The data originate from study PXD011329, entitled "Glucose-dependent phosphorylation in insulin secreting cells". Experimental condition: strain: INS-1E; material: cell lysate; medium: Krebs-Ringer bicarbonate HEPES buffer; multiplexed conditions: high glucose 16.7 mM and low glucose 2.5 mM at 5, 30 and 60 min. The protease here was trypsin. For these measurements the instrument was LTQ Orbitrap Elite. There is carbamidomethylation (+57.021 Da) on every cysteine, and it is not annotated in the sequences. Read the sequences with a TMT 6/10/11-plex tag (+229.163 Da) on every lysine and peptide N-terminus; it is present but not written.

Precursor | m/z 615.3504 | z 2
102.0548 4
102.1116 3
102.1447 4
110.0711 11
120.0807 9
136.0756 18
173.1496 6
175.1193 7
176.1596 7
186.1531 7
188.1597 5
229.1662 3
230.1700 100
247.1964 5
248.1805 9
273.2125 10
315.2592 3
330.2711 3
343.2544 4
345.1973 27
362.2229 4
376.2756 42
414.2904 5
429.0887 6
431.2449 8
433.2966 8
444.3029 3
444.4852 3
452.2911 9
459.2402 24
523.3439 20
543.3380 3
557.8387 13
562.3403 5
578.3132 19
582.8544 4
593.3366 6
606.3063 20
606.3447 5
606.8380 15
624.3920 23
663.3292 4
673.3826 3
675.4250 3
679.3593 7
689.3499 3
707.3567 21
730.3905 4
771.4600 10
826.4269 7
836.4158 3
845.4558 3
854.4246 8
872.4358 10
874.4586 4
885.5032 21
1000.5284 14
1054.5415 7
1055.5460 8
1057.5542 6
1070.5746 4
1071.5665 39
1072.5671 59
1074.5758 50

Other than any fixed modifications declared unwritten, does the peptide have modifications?
No, nothing to report.

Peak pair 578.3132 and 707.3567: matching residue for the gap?
Gap 129.0435: glutamate (E), residue mass 129.0426.

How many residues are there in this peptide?
7 residues.

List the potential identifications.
{"GGSFEFK": "90%"}

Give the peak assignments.
ion	m/z
intact tag	230.1700
y1	376.2756
b5	707.3567
y2	523.3439
b4	578.3132
p-NH3²⁺	606.8380
immonium F	120.0807
b6	854.4246
b3	431.2449
a6	826.4269
a5	679.3593
p-H2O²⁺	606.3447
immonium E	102.0548
b6-H2O	836.4158
b5-H2O	689.3499

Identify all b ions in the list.
b3, b4, b5 and b6.

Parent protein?
Vir like m6A methyltransferase associated (Virma, D3ZKC9), residues 1148 to 1154 (not unique: other genes encoding it, 1).

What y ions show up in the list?
y1 and y2.

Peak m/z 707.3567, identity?
Ion: b5. m/z: 707.3567. Corresponds to the first 5 residues (GGSFE), charge 1+.